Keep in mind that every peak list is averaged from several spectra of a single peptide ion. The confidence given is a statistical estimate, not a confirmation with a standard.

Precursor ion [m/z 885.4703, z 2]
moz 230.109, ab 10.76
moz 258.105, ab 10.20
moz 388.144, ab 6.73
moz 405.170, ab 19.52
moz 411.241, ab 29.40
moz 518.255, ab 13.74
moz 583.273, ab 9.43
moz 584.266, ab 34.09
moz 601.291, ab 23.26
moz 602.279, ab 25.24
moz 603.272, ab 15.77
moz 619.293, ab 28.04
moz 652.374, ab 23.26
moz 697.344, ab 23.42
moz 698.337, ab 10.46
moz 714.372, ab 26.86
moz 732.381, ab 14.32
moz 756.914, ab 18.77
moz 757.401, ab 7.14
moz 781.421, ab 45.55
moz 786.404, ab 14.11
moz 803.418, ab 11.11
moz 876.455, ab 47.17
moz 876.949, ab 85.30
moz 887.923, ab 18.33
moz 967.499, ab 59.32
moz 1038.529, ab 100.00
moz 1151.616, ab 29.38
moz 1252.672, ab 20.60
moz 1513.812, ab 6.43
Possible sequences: {"QEFLTIAWEQIHVR": "99%"}
Modified residues: none | Theoretical neutral mass: 1768.9261 Da | Cleavages seen: 9 of 13 | Taxon: Zea mays | Stretches of unproven order: Q1-E2, Q10-I11, H12-R14
Peaks accounted for:
y(8) 1038.529
prec-NH3 2+ 876.949
y(7) 967.499
prec-H2O 2+ 876.455
y(6) 781.421
y(3) 411.241
y(9) 1151.616
b(5) 619.293
b(6)-H2O 714.372
b(5)-NH3 602.279
b(5)-H2O 601.291
y(5) 652.374
y(10) 1252.672
b(3) 405.170
y(12) 2+ 756.914
b(5)-NH3 isotope 603.272
b(6) 732.381
b(4) 518.255
b(7) 803.418
a(2) 230.109
b(2) 258.105
b(3)-NH3 388.144

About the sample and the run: organism=Zea mays. The fragmentation method was CID.